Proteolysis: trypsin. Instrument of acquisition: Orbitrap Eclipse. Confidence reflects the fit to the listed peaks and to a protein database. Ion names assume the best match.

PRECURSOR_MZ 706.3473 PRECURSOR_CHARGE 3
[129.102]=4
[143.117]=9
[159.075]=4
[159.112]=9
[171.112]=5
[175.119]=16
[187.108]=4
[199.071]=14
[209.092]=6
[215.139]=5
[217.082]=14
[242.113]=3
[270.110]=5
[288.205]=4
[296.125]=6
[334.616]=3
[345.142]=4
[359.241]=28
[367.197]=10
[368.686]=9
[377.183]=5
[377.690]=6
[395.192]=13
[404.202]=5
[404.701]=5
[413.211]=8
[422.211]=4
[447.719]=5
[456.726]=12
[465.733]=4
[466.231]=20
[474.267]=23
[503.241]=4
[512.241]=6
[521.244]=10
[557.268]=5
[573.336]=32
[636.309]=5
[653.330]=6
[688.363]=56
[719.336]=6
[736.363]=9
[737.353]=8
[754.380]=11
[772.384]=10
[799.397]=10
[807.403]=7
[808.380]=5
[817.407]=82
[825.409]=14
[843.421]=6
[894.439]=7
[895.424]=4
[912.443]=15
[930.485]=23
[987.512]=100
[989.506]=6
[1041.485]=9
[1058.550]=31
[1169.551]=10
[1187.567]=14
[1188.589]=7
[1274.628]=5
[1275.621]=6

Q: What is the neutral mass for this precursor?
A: 2116.020 Da, found by subtracting 1.00728 from the m/z and multiplying the difference by 3.

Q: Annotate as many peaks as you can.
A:
175.119: y1 +R
288.205: y2 +I
359.241: y3 +A
474.267: y4 +D
573.336: y5 +V
688.363: y6 +D
817.407: y7 +E
930.485: y8 +L
987.512: y9 +G
1058.550: y10 +A
1274.628: y12 +SE
772.384: b8
843.421: b9 +A
799.397: y7-18
894.439: y18-17^2
209.092: b2-17
296.125: b3-17
395.192: b4-17
466.231: b5-17
653.330: b7-18
754.380: b8-18
825.409: b9-18
912.443: b10-18
1041.485: b11-18
1169.551: b13-18
143.117: int(VA-28)
159.075: int(AS)
159.112: int(SV-28)
171.112: int(VA)
187.108: int(SV)
199.071: int(SE-18)
217.082: int(SE)
345.142: int(SEAG)
1275.621: y12 isotope

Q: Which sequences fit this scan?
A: QPSVASTTASEAGLEDVDAIR, very high

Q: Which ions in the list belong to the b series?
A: b8 and b9.

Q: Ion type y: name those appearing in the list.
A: y1, y2, y3, y4, y5, y6, y7, y8, y9, y10 and y12.

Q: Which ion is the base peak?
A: What appears at m/z 987.512 is y9, namely the last 9 residues (GLEDVDAIR), charge 1+.

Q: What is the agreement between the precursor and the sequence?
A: The calculated value is m/z 706.3501, and the resulting error is -3.9 ppm.